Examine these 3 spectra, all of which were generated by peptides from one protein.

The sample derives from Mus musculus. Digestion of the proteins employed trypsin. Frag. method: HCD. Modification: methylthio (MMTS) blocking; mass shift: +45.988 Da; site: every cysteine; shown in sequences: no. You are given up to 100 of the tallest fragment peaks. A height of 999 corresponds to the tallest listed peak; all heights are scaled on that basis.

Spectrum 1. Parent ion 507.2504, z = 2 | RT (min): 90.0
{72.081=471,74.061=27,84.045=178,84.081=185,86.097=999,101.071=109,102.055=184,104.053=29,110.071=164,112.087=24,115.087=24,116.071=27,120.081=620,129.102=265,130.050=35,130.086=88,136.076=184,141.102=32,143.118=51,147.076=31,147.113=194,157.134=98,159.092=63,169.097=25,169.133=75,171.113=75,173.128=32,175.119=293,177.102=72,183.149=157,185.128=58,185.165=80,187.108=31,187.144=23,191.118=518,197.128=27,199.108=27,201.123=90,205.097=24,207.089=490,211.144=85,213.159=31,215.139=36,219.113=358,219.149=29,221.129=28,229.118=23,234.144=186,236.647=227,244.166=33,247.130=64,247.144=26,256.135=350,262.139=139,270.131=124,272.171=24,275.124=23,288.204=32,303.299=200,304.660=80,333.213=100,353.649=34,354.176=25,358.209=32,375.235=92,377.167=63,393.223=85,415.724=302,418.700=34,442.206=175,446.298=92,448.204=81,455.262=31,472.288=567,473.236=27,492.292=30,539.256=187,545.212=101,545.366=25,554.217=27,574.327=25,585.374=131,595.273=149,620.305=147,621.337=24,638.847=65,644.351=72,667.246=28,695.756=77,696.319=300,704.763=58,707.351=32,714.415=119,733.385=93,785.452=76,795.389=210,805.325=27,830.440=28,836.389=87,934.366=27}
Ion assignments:
y1 147.113
y2 262.139
y3 377.167
y4 448.204
y5 595.273
y6 696.319
y7 795.389
b2 219.113
y1-H2O 129.102
y1-NH3 130.086
a2 191.118
V immonium 72.081
T immonium 74.061
K-NH3 immonium 84.081
F immonium 120.081
Match: AFVTFADDK (prob. 99%)

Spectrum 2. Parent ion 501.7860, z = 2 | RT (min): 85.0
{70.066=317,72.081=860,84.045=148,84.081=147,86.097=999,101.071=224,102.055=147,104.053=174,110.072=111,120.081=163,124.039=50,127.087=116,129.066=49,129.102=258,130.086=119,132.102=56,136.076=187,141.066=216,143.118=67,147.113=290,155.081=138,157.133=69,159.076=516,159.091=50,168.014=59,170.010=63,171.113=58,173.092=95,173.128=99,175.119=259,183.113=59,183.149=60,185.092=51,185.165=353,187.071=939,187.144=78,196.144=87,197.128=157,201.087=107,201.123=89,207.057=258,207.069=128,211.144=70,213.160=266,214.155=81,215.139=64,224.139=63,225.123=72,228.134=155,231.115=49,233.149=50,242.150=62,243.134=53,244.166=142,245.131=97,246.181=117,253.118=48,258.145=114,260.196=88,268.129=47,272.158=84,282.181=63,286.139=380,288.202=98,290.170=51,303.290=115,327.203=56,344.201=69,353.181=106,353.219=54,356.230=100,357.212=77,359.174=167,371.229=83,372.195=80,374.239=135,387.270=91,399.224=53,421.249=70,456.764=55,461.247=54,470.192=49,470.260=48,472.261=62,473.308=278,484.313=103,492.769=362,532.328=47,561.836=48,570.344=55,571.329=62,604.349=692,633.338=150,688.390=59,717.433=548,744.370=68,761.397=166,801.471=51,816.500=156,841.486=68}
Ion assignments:
y1 147.113
y2 246.181
y3 374.239
y4 473.308
y5 604.349
y6 717.433
y7 816.500
b2 187.071
b3 286.139
b4 399.224
y1-H2O 129.102
y1-NH3 130.086
y3-H2O 356.230
y3-NH3 357.212
b3-H2O 268.129
a2 159.076
a3 258.145
a4 371.229
int(VL-CO) 185.165
int(VL) 213.160
int(VQ) 228.134
int(MV) 231.115
int(LM) 245.131
int(VQV) 327.203
int(VLM) 344.201
int(MVQ) 359.174
int(LMVQ) 472.261
V immonium 72.081
E-H2O immonium 84.045
K-NH3 immonium 84.081
L/I immonium 86.097
Q immonium 101.071
E immonium 102.055
M immonium 104.053
Match: GEVLMVQVK (prob. 99%)

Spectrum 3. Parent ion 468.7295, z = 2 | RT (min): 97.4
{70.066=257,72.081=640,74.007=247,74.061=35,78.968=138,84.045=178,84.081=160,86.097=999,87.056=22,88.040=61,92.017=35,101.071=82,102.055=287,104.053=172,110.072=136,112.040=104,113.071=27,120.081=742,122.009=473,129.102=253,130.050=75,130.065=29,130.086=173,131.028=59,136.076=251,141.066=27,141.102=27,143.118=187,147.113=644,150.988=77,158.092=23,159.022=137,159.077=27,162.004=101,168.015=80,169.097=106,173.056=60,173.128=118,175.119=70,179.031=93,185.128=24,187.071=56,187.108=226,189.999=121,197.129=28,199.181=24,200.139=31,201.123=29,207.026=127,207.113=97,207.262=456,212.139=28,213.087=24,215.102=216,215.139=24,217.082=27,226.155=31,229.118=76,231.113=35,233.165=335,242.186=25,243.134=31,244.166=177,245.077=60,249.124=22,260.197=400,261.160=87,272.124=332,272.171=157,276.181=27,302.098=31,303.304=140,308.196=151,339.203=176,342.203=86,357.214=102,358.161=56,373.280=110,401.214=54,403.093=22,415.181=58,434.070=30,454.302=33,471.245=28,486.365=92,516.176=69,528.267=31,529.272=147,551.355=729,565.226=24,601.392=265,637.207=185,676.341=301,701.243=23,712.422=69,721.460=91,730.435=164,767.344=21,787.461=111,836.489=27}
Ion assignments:
y1 147.113
y2 260.197
y3 373.280
y4 486.365
y5 601.392
y6 730.435
y7 787.461
b2 207.026
y1-H2O 129.102
y1-NH3 130.086
y2-H2O 242.186
y6-H2O 712.422
a1 122.009
a2 179.031
int(GED) 302.098
int(DLI) 342.203
int(EDL) 358.161
int(GEDL) 415.181
int(EDLI) 471.245
E-H2O immonium 84.045
K-NH3 immonium 84.081
L/I immonium 86.097
D immonium 88.040
E immonium 102.055
Match: CGEDLIIK (prob. 99%)

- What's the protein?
  TAR DNA-binding protein 43 (Tardbp, Q921F2).

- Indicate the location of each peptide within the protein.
  GEVLMVQVK (128-136), AFVTFADDK (230-238), CGEDLIIK (244-251).

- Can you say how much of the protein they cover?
  Residues covered: 26; residues in the protein: 414; coverage: 6%.